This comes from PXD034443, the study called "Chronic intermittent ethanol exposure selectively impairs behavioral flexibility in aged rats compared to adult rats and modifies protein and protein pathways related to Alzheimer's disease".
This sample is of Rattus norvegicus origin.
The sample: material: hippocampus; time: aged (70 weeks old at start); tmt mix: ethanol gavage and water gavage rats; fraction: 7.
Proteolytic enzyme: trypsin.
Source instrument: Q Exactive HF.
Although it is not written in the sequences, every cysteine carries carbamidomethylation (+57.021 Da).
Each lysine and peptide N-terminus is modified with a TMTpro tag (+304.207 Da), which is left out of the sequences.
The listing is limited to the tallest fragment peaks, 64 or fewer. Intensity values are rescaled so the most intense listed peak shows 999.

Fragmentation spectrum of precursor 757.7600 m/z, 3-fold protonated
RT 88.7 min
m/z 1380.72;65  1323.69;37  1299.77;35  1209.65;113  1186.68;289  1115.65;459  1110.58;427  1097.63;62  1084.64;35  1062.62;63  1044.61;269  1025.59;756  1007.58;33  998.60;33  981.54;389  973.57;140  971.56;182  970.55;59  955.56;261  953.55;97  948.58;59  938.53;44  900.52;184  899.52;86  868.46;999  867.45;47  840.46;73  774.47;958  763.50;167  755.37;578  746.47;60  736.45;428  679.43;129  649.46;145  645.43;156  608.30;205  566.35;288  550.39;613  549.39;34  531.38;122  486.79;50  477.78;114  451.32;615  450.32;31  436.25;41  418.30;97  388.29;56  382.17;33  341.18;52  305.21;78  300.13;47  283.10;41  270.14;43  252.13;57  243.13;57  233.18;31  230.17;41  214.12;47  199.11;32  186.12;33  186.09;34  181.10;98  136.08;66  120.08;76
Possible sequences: {"MGDFLIEVNGQNVVK": 0.99}
Modifications: only the fixed ones | Precursor mass error: -0.4 ppm | Share of listed intensity explained: 45% | Cleavages seen: 13 of 14 | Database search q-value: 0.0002 | Protein: SH3 and multiple ankyrin repeat domains protein 1 (Shank1, Q9WV48)
Fragment annotation:
  120.08 imm(F)
  186.09 internal-GQ
  186.12 internal-VN-CO
  214.12 internal-VN
  243.13 internal-IE
  300.13 internal-NGQ
  305.21 intact tag
  436.25 b1
  451.32 y1
  550.39 y2
  608.30 b3
  649.46 y3
  746.47 y4-NH3
  755.37 b4
  763.50 y4
  840.46 a5
  868.46 b5
  948.58 y6
  981.54 b6
  1062.62 y7
  1110.58 b7
  1209.65 b8
  1323.69 b9
  1380.72 b10